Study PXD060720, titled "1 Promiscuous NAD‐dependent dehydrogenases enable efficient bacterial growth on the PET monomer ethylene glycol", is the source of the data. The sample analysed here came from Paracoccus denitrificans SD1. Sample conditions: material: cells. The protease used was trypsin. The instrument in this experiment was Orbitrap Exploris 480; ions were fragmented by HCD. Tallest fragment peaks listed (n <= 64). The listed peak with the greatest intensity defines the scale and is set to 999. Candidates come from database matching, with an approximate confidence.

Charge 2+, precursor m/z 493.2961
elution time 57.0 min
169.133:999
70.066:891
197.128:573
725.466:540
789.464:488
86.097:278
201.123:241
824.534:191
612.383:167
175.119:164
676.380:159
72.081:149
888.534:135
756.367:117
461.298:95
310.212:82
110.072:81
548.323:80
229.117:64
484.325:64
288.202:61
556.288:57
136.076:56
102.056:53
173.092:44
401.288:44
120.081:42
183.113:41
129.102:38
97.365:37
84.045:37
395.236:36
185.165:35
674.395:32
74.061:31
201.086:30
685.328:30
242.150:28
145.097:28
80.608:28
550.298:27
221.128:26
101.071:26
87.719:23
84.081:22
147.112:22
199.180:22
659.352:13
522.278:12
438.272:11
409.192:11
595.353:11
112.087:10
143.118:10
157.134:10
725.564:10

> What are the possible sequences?
PVLQM(ox)ILR (secure)

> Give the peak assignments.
{"175.119": "y(1)", "288.202": "y(2)", "401.288": "y(3)", "548.323": "y(4)", "676.380": "y(5)", "789.464": "y(6)", "395.236": "y(6) 2+", "888.534": "y(7)", "197.128": "b(2)", "310.212": "b(3)", "438.272": "b(4)", "484.325": "y(4)-CH4SO", "612.383": "y(5)-CH4SO", "659.352": "y(5)-NH3", "725.466": "y(6)-CH4SO", "824.534": "y(7)-CH4SO", "169.133": "a(2)", "461.298": "precursor-CH4SO 2+", "242.150": "int(LQ)", "70.066": "immonium P", "72.081": "immonium V", "84.045": "immonium Q-NH3", "86.097": "immonium L/I", "101.071": "immonium Q", "112.087": "immonium R-NH3"}

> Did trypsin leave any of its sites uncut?
Missed sites: 0.

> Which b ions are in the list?
b2, b3 and b4.